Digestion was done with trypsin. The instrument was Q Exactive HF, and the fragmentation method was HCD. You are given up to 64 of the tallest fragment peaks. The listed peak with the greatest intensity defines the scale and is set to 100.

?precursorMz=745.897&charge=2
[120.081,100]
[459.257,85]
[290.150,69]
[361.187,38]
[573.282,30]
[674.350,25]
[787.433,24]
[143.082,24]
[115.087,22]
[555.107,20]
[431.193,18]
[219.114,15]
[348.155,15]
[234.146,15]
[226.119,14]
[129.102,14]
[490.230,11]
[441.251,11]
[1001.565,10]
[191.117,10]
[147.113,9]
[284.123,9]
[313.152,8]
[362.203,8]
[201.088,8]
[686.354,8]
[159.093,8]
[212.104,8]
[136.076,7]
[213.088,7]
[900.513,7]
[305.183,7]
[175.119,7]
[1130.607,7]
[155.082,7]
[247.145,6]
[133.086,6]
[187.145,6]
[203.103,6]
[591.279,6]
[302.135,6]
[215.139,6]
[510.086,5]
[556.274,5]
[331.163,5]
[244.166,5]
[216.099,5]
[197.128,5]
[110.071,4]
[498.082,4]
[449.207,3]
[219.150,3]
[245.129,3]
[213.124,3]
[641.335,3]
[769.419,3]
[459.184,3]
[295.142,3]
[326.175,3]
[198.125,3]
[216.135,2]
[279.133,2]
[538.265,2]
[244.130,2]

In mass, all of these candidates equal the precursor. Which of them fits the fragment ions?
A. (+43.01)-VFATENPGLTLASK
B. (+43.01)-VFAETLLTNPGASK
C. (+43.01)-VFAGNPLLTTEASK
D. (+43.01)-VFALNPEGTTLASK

Select B ((+43.01)-VFAETLLTNPGASK).

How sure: 0.90
Annotated peaks: a1 at 115.087; immonium F at 120.081; y1-H2O at 129.102; b1 at 143.082; y1 at 147.113; int(PG) at 155.082; int(TL-CO) at 187.145; int(FA-CO) at 191.117; int(TL-H2O) at 197.128; int(AE) at 201.088; int(NP) at 212.104; int(TL) at 215.139; int(TN) at 216.099; y2-H2O at 216.135; int(FA) at 219.114; int(PGA) at 226.119; y2 at 234.146; int(AET-H2O) at 284.123; b2 at 290.150; int(TNP-H2O) at 295.142; int(AET) at 302.135; y3 at 305.183; int(TNP) at 313.152; int(FAE) at 348.155; b3 at 361.187; y4 at 362.203; y5-H2O at 441.251; int(FAET) at 449.207; y5 at 459.257; b4 at 490.230; y6-NH3 at 556.274; b5 at 591.279; y7 at 674.350; b6-H2O at 686.354; y8-H2O at 769.419; y8 at 787.433; y9 at 900.513; y10 at 1001.565; y11 at 1130.607